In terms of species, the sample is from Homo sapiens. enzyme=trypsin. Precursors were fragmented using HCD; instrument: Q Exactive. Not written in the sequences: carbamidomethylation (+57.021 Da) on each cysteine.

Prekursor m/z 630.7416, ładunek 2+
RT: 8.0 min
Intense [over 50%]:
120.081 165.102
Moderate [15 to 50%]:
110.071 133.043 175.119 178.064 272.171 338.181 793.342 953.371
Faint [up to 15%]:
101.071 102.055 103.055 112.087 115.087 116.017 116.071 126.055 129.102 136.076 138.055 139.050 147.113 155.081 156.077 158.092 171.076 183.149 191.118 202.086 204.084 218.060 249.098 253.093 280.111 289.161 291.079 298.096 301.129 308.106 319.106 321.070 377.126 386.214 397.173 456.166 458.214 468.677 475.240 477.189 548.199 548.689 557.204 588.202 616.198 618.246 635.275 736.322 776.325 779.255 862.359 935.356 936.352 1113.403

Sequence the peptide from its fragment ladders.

The precursor is at m/z 630.7416, its charge is 2+, and its neutral mass is 1259.469 Da.

For the y series, read from the C-terminus and start from water plus a proton (19.018):
y1 175.119: +156.101 = R
y2 338.181: +163.062 = Y
y3 475.240: +137.059 = H
y4 635.275: +160.035 = C(+57.02)
y5 736.322: +101.047 = T
y6 793.342: +57.020 = G
y7 953.371: +160.029 = C(+57.02)
y8 1113.403: +160.032 = C(+57.02)
Beyond the last y ion, up to the whole peptide (MH+): 147.07 = F

It matches FCCGTCHYR, which is 1259.463 Da by calculation.

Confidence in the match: almost certain, 99%
Ion assignments: immonium H = 110.071; immonium R-NH3 = 112.087; immonium F = 120.081; immonium C(cam) = 133.043; immonium Y = 136.076; y1-NH3 = 158.092; y1 = 175.119; int(CG) = 218.060; a2 = 280.111; int(CH) = 298.096; int(HY) = 301.129; b2 = 308.106; int(CGT) = 319.106; int(CC) = 321.070; y2 = 338.181; y6(2+) = 397.173; int(GTCH) = 456.166; y3-NH3 = 458.214; y7-NH3(2+) = 468.677; y3 = 475.240; y7(2+) = 477.189; y8-H2O(2+) = 548.199; y8-NH3(2+) = 548.689; y8(2+) = 557.204; y4-NH3 = 618.246; y4 = 635.275; y5 = 736.322; y6 = 793.342; y7-H2O = 935.356; y7-NH3 = 936.352; y7 = 953.371; y8 = 1113.403